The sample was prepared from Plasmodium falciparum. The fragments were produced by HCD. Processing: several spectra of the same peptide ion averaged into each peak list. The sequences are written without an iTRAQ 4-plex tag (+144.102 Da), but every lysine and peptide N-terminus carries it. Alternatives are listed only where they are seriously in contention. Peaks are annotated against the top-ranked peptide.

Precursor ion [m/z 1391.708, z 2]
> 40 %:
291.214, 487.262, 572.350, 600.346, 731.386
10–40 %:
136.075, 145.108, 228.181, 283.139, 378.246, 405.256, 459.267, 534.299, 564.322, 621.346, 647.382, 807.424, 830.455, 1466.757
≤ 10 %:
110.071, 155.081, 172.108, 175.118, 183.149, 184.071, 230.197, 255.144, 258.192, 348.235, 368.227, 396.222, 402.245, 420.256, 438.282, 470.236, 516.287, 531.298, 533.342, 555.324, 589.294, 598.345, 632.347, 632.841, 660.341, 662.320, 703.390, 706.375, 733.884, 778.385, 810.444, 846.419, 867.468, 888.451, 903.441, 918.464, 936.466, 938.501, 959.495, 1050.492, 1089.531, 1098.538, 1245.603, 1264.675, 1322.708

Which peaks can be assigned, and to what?
291.214 y1 +K, 378.246 y2 +S, 564.322 y3 +W, 621.346 y4 +G, 807.424 y5 +W, 936.466 y6 +E, 1322.708 y8 +KN, 1466.757 y10 +GS, 733.884 y10²⁺, 258.192 b1 +I, 487.262 b3 +DN, 600.346 b4 +L, 731.386 b5 +M, 830.455 b6 +V, 959.495 b7 +E, 918.464 y6-H2O, 470.236 b3-NH3, 230.197 a1, 459.267 a3, 572.350 a4, 703.390 a5, 516.287 internal KNE, 531.298 internal GSKN, 145.108 intact tag

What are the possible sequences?
IDNLMVEELDGSKNEWGWSK - 99%

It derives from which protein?
Enolase (ENO, Q8IJN7), residues 90 to 109.

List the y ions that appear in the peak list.
y1, y2, y3, y4, y5, y6, y8 and y10.

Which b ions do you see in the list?
b1, b3, b4, b5, b6 and b7.